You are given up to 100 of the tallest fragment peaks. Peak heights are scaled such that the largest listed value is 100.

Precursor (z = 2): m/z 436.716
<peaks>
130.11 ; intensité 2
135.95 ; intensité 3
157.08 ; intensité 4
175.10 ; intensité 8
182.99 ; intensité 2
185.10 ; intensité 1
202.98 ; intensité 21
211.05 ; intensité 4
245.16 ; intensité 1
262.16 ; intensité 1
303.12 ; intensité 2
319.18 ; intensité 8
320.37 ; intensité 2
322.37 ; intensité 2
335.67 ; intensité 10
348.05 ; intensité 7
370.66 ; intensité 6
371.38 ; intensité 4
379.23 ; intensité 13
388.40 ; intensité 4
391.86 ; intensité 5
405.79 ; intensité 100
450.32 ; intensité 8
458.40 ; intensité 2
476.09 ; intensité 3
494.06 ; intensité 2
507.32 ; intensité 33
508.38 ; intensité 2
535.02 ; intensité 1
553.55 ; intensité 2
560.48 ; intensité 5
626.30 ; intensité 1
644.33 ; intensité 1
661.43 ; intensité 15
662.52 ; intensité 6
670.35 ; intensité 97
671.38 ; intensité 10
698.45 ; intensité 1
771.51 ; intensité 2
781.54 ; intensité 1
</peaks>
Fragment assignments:
mz,ion
379.23,y3
450.32,y4
507.32,y5
670.35,y6
335.67,y6^2+
202.98,b2
157.08,y1-H2O
348.05,b3-H2O
476.09,b5-H2O
175.10,y1 or a2
135.95,imm Y
508.38,y5 M+1
671.38,y6 M+1
Top candidate: TTYGAGFR
Reliability: 0.99
Chemical formula: C39H57N11O12
Calculated monoisotopic mass: 871.4188 Da
Bond coverage: 4 of 7
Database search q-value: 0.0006
Protein's organism: Bacillus subtilis

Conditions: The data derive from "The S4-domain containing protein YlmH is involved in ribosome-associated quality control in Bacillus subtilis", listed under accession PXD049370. The sample was sourced from Bacillus subtilis subsp. subtilis str. 168. The study looks for new ribosome rescue factors in Bacillus subtilis and identifies YlmH as a ribosome-associated quality control factor. Proteomics of anti-FLAG pull-downs (YlmH-FLAG, other tagged proteins and an untagged control) confirmed that YlmH co-purifies with 50S ribosomal subunit proteins. The proteins were cleaved with trypsin. These spectra were measured on Q Exactive Plus. Low-resolution MS/MS; allow 0.5 m/z on fragment masses.